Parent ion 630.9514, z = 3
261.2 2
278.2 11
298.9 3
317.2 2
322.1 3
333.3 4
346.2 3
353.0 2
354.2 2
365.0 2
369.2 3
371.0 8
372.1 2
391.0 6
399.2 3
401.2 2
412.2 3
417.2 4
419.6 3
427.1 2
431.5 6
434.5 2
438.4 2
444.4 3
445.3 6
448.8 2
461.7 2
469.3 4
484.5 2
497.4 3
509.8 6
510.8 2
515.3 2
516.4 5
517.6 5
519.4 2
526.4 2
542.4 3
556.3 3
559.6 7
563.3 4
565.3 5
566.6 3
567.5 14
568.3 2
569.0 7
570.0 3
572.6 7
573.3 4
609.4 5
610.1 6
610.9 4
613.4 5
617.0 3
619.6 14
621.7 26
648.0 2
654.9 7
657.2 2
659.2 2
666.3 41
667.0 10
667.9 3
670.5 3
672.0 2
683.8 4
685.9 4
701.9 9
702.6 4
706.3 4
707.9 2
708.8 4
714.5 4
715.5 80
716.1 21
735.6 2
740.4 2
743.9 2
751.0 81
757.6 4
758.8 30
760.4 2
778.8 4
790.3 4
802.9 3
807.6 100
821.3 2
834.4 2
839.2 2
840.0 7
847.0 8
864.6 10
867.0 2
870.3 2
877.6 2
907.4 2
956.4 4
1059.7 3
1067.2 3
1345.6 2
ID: YNLAPT[Phospho]VEEM[Oxidation]RQSTR
Probability: 0.40
Next best: YNLAPTVEEM[Oxidation]RQS[Phospho]TR (0.35); YNLAPTVEEM[Oxidation]RQST[Phospho]R (0.25)
Interpreted peaks, assuming the first:
261.2	b2-NH3
278.2	b2
567.5	y9-H2O 2+
667.0	y10 2+
701.9	y12-H3PO4 2+
715.5	y11 2+
740.4	b6
751.0	y12 2+
758.8	y13-H3PO4 2+
807.6	y13 2+
864.6	y14 2+

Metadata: Sample details: organism: Chlamydomonas reinhardtii; material: cells; genotype: wild type; medium: photoautotrophic, nitrogen-deficient, air with 5% CO2. Protease: trypsin. The mass spectrometer was LTQ Orbitrap. Fragment masses are of low resolution, good to about 0.5 m/z.